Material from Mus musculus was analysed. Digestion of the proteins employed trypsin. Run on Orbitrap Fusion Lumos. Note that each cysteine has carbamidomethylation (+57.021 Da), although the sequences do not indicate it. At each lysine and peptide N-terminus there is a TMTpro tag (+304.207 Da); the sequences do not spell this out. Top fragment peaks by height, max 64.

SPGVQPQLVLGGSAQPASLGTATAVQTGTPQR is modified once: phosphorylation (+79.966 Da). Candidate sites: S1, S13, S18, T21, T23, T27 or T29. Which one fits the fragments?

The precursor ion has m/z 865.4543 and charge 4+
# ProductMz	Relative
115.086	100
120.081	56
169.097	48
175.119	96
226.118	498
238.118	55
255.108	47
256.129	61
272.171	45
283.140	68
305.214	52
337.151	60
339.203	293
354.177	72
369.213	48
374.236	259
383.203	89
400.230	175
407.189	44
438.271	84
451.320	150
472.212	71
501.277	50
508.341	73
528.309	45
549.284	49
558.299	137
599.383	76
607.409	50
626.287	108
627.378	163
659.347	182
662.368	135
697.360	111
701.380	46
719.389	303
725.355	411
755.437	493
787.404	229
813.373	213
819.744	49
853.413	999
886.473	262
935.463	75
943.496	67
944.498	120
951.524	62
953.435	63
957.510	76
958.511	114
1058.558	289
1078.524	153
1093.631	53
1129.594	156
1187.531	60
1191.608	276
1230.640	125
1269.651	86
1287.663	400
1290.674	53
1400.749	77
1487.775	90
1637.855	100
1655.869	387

The modification is on S1: S[+79.9663]PGVQPQLVLGGSAQPASLGTATAVQTGTPQR. S1 accounts for b4 at 725.355, b5 at 853.413 and b8 at 1191.608, which S13 cannot do. S1 fits b4 at 725.355, b5 at 853.413 and y17 at 1655.869; the alternative, S18, fails to. Take b4 at 725.355, b5 at 853.413 and y13 at 1287.663: this evidence fits S1 and not T21.

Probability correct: 99%
Peak identities:
- int PA, 169.097
- y1, 175.119
- int QP, 226.118
- int PAS-H2O, 238.118
- int PAS, 256.129
- intact tag, 305.214
- int PQL, 339.203
- int QPQ, 354.177
- int PASL, 369.213
- y3-NH3, 383.203
- y3, 400.230
- int PQLV, 438.271
- b1, 472.212
- y4, 501.277
- b3-H3PO4, 528.309
- y5, 558.299
- b3, 626.287
- b4-H3PO4, 627.378
- y6, 659.347
- a4, 697.360
- b4, 725.355
- b5-H3PO4, 755.437
- y7, 787.404
- b5, 853.413
- y8, 886.473
- y9, 957.510
- y10, 1058.558
- b7, 1078.524
- b8-H3PO4, 1093.631
- y11, 1129.594
- b8, 1191.608
- y12, 1230.640
- y13-H2O, 1269.651
- y13, 1287.663
- b9, 1290.674
- y14, 1400.749
- y15, 1487.775
- y17-H2O, 1637.855
- y17, 1655.869